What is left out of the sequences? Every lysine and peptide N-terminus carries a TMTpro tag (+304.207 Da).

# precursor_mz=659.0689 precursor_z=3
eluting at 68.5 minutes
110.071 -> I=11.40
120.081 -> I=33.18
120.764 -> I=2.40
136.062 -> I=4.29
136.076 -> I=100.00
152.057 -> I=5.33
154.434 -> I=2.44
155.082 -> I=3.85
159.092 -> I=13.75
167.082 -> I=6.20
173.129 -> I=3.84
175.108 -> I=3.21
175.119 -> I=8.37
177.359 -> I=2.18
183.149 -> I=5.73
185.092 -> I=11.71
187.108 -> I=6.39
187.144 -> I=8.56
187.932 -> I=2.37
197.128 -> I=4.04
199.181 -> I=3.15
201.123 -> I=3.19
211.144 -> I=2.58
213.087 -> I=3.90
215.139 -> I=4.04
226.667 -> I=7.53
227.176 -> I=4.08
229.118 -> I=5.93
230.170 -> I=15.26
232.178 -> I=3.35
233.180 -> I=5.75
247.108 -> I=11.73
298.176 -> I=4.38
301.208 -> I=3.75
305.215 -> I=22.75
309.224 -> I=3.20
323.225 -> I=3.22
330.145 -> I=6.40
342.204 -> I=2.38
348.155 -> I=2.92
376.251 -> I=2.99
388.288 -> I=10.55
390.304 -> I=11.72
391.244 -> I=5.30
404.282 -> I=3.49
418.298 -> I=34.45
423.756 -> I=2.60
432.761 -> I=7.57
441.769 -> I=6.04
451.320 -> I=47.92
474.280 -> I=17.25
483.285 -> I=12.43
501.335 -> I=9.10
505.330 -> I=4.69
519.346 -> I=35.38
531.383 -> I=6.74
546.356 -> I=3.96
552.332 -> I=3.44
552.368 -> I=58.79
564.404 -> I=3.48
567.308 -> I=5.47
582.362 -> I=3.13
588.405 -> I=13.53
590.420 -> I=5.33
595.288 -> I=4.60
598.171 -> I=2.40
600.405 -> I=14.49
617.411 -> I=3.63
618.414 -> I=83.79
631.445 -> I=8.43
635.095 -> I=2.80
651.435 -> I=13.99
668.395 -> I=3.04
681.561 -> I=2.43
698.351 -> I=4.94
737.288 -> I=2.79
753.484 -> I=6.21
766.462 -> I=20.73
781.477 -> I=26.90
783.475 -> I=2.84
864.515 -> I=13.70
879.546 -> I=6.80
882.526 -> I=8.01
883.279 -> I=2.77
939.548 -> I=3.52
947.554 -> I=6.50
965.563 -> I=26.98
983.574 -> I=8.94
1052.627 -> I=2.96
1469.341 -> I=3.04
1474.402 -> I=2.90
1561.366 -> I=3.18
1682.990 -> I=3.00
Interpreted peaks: y1+ at 451.320, y2+ at 552.368, y3+ at 651.435, y4+ at 766.462, y5+ at 879.546, b1+ at 418.298, b2+ at 519.346, b3+ at 618.414, b4+ at 781.477, b5+ at 882.526, b6+ at 983.574, b2-H2O+ at 501.335, b3-H2O+ at 600.405, b5-H2O+ at 864.515, b6-H2O+ at 965.563, a1+ at 390.304, a3+ at 590.420, a4+ at 753.484, int(TV-CO) at 173.129, int(TL-CO) at 187.144, int(TL-H2O) at 197.128, int(LI-CO) at 199.181, int(TV) at 201.123, int(TL) at 215.139, int(LI) at 227.176, int(ID) at 229.118, int(LID) at 342.204, imm Y at 136.076, tag ion at 305.215
Peptide: LTVYTTLIDVTK
Estimated probability: 0.99
Modified residues: only the fixed ones; Elemental formula: C79[13C]14H157N15[15N]4O26; Calculated mass: 1974.1898 Da; Precursor error: -2.5 ppm; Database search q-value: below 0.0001; From protein: Acid ceramidase (ASAH1, Q13510); Species: Homo sapiens; Neutral mass: 1974.185 Da

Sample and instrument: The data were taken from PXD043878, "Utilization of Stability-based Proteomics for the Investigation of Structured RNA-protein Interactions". Sample species: Homo sapiens. The enzyme used for digestion was trypsin. The spectra come from Orbitrap Exploris 480, and fragmentation was by HCD.